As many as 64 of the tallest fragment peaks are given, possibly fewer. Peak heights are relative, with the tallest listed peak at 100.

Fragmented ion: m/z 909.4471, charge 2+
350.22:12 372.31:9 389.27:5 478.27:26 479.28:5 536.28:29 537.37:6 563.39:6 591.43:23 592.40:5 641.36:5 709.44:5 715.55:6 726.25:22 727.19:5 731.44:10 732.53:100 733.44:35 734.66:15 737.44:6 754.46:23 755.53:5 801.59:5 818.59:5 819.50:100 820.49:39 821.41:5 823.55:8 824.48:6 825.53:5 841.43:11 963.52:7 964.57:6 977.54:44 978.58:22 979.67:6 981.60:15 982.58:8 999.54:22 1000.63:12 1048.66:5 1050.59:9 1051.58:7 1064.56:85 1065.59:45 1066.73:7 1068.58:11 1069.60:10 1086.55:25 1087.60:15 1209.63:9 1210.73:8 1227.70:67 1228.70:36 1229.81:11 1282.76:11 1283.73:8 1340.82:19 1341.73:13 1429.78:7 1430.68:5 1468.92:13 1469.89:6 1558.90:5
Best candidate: YWQIYSSASPVFQNK (0.99)
Modifications: none
Monoisotopic mass: 1816.8784 Da
Precursor error: +0.7 ppm
Intensity explained: 84%
Bond coverage: 9 of 14
From protein: Uncharacterized protein (mhp493, Q600G2)
Location: 656-670
Species: Mesomycoplasma hyopneumoniae
Precursor neutral mass: 1816.880 Da
Order not fixed by the main ion series: Y1-W2, S7-A8, P10-V11, Q13-K15
Matched peaks:
b2 350.22
y3-NH3 372.31
y3 389.27
b3 478.27
b3 M+1 479.28
y4 536.28
y4 M+1 537.37
a4 563.39
b4 591.43
b4 M+1 592.40
y6 732.53
y6 M+1 733.44
b5-NH3 737.44
b5 754.46
b5 M+1 755.53
y7-H2O 801.59
y7 819.50
y7 M+1 820.49
b6-H2O 823.55
b6 841.43
y9 977.54
y9 M+1 978.58
b8-H2O 981.60
b8 999.54
b8 M+1 1000.63
y10 1064.56
y10 M+1 1065.59
b9-H2O 1068.58
b9 1086.55
b9 M+1 1087.60
y11-H2O 1209.63
y11 1227.70
y11 M+1 1228.70
b11 1282.76
b11 M+1 1283.73
y12 1340.82
y12 M+1 1341.73
b12 1429.78
b12 M+1 1430.68
y13 1468.92
y13 M+1 1469.89

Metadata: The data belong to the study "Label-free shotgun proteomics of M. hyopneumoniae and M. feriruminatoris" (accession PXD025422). Species listed for the study: Mesomycoplasma hyopneumoniae 232 and Mycoplasma feriruminatoris. Sample conditions: strain: 232; material: cells; medium: Hayflick medium without glucose with 0.5% sodium pyruvate; time: 48 h growth. Proteolytic enzyme: trypsin. Which instrument and fragmentation? LTQ Orbitrap Velos and CID. Fragment masses are of low resolution, good to about 0.5 m/z.